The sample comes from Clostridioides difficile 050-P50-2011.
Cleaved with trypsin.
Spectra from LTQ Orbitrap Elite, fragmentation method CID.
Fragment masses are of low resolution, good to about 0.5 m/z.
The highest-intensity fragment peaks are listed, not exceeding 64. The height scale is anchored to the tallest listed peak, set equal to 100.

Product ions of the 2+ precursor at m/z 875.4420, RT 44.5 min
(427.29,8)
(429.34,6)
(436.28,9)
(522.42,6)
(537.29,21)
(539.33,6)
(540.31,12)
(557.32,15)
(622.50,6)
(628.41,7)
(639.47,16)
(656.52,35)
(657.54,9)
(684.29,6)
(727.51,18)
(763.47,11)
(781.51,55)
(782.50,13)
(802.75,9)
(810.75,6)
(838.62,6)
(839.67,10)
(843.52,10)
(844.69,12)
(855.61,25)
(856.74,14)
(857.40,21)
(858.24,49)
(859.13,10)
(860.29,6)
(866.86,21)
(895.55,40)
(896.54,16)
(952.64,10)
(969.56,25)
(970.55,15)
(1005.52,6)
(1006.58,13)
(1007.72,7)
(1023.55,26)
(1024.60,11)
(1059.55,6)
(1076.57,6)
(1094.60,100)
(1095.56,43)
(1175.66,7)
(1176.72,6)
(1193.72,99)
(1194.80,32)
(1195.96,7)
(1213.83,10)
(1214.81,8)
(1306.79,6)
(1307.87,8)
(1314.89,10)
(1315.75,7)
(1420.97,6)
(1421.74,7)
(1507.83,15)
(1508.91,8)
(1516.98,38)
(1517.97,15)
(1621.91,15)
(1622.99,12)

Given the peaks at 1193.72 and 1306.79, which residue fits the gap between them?
The spacing of 113.07 matches leucine or isoleucine (L/I), whose residue mass is 113.08.

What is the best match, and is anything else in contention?
KNSNIVAQNPFTSDSK [0.99]

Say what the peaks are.
427.29 b4-NH3, 436.28 y4, 537.29 y5, 540.31 b5-NH3, 557.32 b5, 628.41 a6, 639.47 b6-NH3, 656.52 b6, 657.54 b6 iso1, 684.29 y6, 727.51 b7, 763.47 y7-H2O, 781.51 y7, 782.50 y7 iso1, 802.75 b15(2+) or y15-H2O(2+), 838.62 b8-NH3, 855.61 b8, 856.74 b8 iso1, 866.86 precursor-H2O(2+), 895.55 y8, 896.54 y8 iso1, 952.64 b9-NH3, 969.56 b9, 970.55 b9 iso1, 1005.52 y9-H2O, 1006.58 y9-NH3, 1007.72 y9-NH3 iso1, 1023.55 y9, 1024.60 y9 iso1, 1076.57 y10-H2O, 1094.60 y10, 1095.56 y10 iso1, 1175.66 y11-H2O, 1193.72 y11, 1194.80 y11 iso1, 1213.83 b11, 1214.81 b11 iso1, 1306.79 y12, 1314.89 b12, 1315.75 b12 iso1, 1507.83 y14, 1508.91 y14 iso1, 1516.98 b14, 1517.97 b14 iso1, 1621.91 y15, 1622.99 y15 iso1

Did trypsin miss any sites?
1 altogether: after K1.

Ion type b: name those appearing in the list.
b5, b6, b7, b8, b9, b11, b12 and b14.